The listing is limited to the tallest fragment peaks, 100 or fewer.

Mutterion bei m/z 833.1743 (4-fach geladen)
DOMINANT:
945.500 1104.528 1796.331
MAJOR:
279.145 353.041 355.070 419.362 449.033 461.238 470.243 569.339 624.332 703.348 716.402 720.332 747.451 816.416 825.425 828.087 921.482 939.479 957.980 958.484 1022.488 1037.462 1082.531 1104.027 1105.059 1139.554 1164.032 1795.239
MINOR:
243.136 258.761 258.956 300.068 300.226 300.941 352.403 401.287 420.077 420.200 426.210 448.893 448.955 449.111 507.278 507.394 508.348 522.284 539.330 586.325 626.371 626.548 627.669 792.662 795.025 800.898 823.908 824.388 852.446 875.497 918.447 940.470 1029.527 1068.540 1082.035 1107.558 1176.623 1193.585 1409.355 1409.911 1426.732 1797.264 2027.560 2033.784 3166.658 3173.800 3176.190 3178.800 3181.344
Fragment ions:
* 401.29 = y3
* 461.24 = b9-H2O++
* 470.24 = b9++
* 624.33 = b6
* 747.45 = y6
* 852.45 = b8
* 875.50 = y7
* 921.48 = b9-H2O
* 939.48 = b9
* 957.98 = y15++
* 958.48 = y15++ iso1
* 1022.49 = y16++
* 1082.04 = b19++
* 1082.53 = b19++ iso1
* 1104.03 = y17++
* 1104.53 = y17++ iso1
* 1139.55 = y18++
Top candidate: ALRDPALDSLAYEYEREGLYEQAFQLLR - strong, 90%
Mods: none; Precursor error: -1.4 ppm; Bond coverage: 11 of 27; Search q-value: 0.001; Protein's organism: Homo sapiens

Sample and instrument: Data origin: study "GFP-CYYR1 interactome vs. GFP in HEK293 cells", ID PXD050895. The analysed material came from Homo sapiens. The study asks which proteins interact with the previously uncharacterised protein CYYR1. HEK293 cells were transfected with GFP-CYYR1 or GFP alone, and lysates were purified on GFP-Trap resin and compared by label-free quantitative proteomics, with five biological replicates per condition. Recorded for this sample: strain: HEK293; material: cell lysate; extract: GFP-Trap affinity pull-down. The protease used was trypsin. Spectra from Q Exactive HF-X, fragmentation method HCD.